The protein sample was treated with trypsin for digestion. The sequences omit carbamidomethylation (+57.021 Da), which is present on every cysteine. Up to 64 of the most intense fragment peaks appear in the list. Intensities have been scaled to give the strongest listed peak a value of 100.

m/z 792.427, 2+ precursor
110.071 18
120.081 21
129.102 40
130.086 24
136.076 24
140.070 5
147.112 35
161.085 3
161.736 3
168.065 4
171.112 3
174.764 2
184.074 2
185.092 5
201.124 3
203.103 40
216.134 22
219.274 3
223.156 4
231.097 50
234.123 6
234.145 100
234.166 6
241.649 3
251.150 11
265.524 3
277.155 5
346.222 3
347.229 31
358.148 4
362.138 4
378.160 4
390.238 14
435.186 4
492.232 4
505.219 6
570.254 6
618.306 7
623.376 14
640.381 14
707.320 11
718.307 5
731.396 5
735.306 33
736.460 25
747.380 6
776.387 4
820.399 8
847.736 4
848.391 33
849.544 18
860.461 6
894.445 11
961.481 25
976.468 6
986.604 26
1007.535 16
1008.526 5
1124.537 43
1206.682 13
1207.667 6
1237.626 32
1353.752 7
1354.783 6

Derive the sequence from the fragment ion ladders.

Precursor: m/z 792.427; charge: 2+; neutral mass: 1582.839 Da.

y series from the C-terminal end, starting value H2O + H+ (19.018):
y1 147.112: +128.094 = K
y2 234.145: +87.033 = S
y3 347.229: +113.084 = L/I
y5 623.376: +276.147 = maybe L/I + Y; order not shown
y6 736.460: +113.084 = L/I
y7 849.544: +113.084 = L/I
y8 986.604: +137.060 = H
y10 1206.682: +220.078 = maybe G + Y; order not shown
y11 1353.752: +147.070 = F
What is left from the last y ion to MH+: 230.09 = maybe E + T, or M + V; order not shown

b ions: N-terminus first, starting mass one proton (1.007):
b2 231.097: +230.090 = maybe E + T, or M + V; order not shown
b3 378.160: +147.063 = F
b4 435.186: +57.026 = G
b6 735.306: +300.120 = maybe H + Y, or N + W; order not shown
b7 848.391: +113.085 = L/I
b8 961.481: +113.090 = L/I
b9 1124.537: +163.056 = Y
b10 1237.626: +113.089 = L/I
Step from the final b ion to the whole peptide (MH+ - H2O): 328.21 = a stretch that the mass alone does not identify

Joining the ladders at b 435.186 and y 986.604: 163.06 = Y

Putting the steps together: [230.090]FGYHLLYLLSK. This is not a full sequence. L is written for L/I.

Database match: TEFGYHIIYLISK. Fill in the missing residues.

TE accounts for the 230.090 gap (calc. 230.090).
The whole peptide comes to 1582.840 Da, against 1582.839 measured.

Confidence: 0.99
Assigned peaks: 110.071 -> imm H, 120.081 -> imm F, 129.102 -> y1-H2O, 130.086 -> y1-NH3, 136.076 -> imm Y, 147.112 -> y1, 201.124 -> internal IS, 203.103 -> a2, 216.134 -> y2-H2O, 223.156 -> internal HI-CO, 231.097 -> b2, 234.145 -> y2, 251.150 -> internal HI, 277.155 -> internal IY, 347.229 -> y3, 358.148 -> internal GYH, 378.160 -> b3, 390.238 -> internal IIY, 435.186 -> b4, 505.219 -> internal FGYH, 623.376 -> y5, 735.306 -> b6, 736.460 -> y6, 820.399 -> a7, 848.391 -> b7, 849.544 -> y7, 961.481 -> b8, 986.604 -> y8, 1124.537 -> b9, 1206.682 -> y10, 1237.626 -> b10, 1353.752 -> y11